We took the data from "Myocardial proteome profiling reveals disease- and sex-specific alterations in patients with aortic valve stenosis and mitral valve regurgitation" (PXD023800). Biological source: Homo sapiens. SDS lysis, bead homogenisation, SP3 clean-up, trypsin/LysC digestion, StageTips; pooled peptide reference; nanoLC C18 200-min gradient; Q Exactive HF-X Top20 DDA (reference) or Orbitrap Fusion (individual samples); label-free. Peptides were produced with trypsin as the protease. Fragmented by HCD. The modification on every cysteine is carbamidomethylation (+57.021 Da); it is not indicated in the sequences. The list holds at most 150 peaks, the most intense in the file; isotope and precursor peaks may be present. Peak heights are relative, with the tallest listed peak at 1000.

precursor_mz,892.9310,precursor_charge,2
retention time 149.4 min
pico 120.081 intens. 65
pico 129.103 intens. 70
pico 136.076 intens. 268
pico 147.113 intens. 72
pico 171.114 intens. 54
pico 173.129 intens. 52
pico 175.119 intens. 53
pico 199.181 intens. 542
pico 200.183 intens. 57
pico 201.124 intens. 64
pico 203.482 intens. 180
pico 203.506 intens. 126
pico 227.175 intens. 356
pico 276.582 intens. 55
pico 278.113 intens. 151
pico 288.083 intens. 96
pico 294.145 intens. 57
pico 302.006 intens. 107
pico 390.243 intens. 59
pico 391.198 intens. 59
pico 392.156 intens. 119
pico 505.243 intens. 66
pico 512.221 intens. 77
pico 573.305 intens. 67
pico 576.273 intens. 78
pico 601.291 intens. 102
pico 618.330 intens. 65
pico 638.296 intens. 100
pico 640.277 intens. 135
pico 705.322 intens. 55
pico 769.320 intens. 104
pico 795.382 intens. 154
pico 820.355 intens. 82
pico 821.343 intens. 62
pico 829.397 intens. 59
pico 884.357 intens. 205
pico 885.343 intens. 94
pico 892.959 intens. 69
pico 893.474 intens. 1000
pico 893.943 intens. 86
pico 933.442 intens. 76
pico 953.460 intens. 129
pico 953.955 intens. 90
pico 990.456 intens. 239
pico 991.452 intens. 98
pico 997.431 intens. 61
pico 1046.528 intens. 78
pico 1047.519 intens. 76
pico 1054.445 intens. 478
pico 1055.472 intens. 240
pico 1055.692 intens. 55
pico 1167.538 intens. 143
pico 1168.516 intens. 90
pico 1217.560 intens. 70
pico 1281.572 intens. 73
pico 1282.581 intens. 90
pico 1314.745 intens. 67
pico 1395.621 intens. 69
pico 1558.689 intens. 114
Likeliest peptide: IIYNNLGIDEGAW[Dioxidation]M[Oxidation]K
Chance of being right: 90%
Alternatives: none in contention
Mods: dioxidation on W13 and oxidation on M14 | Calculated mass: 1783.8451 Da | Error: +1.3 ppm | Intensity explained: 53% | Backbone bonds with an ion: 12 of 14 | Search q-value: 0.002 | Source protein: Ryanodine receptor 2 (RYR2, Q92736) | Position in protein: 3283-3297 | Residues the ladder does not order: G11-A12
Assignments: {"129.103": "y1-H2O+", "136.076": "immonium Y", "147.113": "y1+", "171.114": "internal LG", "199.181": "a2+", "200.183": "a2+ 13C", "227.175": "b2+", "278.113": "internal YN", "294.145": "y2+", "390.243": "b3+", "391.198": "internal IYN", "392.156": "internal YNN", "505.243": "internal IYNN", "512.221": "y3+", "601.291": "b5-NH3+", "618.330": "b5+", "640.277": "y5+", "705.322": "y6-CH4SO+", "769.320": "y6+", "884.357": "y7+", "990.456": "y9-CH4SO+", "991.452": "y9-CH4SO+ 13C", "997.431": "y8+", "1054.445": "y9+", "1167.538": "y10+", "1281.572": "y11+", "1282.581": "y11+ 13C", "1395.621": "y12+", "1558.689": "y13+"}